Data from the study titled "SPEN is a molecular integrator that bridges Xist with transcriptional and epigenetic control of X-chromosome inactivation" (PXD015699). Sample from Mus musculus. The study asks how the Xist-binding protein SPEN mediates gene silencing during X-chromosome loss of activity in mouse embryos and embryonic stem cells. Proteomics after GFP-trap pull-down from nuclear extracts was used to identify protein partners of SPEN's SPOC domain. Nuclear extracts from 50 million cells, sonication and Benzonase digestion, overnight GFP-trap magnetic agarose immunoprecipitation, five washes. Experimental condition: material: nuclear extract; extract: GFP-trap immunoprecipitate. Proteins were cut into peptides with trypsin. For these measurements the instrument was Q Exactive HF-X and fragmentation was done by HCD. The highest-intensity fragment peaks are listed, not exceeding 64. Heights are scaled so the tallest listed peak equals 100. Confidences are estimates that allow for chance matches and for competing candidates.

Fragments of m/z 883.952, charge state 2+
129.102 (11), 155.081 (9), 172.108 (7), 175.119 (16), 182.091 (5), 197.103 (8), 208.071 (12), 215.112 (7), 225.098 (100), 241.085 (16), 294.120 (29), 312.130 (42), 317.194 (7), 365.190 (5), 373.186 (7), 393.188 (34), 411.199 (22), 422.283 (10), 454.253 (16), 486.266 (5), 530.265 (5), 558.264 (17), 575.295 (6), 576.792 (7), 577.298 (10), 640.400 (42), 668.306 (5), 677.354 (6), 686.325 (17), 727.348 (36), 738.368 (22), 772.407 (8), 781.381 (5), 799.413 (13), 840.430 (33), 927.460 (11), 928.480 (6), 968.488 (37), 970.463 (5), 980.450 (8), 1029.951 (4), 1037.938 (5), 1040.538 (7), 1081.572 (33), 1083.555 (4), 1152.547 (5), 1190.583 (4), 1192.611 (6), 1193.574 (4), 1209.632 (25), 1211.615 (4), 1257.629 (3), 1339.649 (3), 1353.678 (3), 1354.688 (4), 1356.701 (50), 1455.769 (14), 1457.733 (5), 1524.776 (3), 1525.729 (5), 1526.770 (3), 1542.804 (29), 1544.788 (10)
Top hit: SHSVFQLQISGEHAAR 99%
Mods: none
Chemical formula: C76H119N25O24
Monoisotopic mass: 1765.8860 Da
Identified fragments:
129.102 11 ?
155.081 9 ?
172.108 7 ?
175.119 16 y1
182.091 5 ?
197.103 8 a2
208.071 12 ?
215.112 7 ?
225.098 100 b2
241.085 16 ?
294.120 29 b3-H2O
312.130 42 b3
317.194 7 y3
365.190 5 ?
373.186 7 ?
393.188 34 b4-H2O
411.199 22 b4
422.283 10 ?
454.253 16 y4
486.266 5 ?
530.265 5 ?
558.264 17 b5
575.295 6 ?
576.792 7 ?
577.298 10 ?
640.400 42 ?
668.306 5 b6-H2O
677.354 6 ?
686.325 17 b6
727.348 36 y7
738.368 22 ?
772.407 8 ?
781.381 5 ?
799.413 13 b7
840.430 33 y8
927.460 11 b8
928.480 6 ?
968.488 37 y9
970.463 5 ?
980.450 8 ?
1029.951 4 ?
1037.938 5 ?
1040.538 7 ?
1081.572 33 y10
1083.555 4 ?
1152.547 5 ?
1190.583 4 ?
1192.611 6 y11-NH3
1193.574 4 ?
1209.632 25 y11
1211.615 4 ?
1257.629 3 ?
1339.649 3 ?
1353.678 3 ?
1354.688 4 ?
1356.701 50 y12
1455.769 14 y13
1457.733 5 ?
1524.776 3 y14-H2O
1525.729 5 ?
1526.770 3 ?
1542.804 29 y14
1544.788 10 ?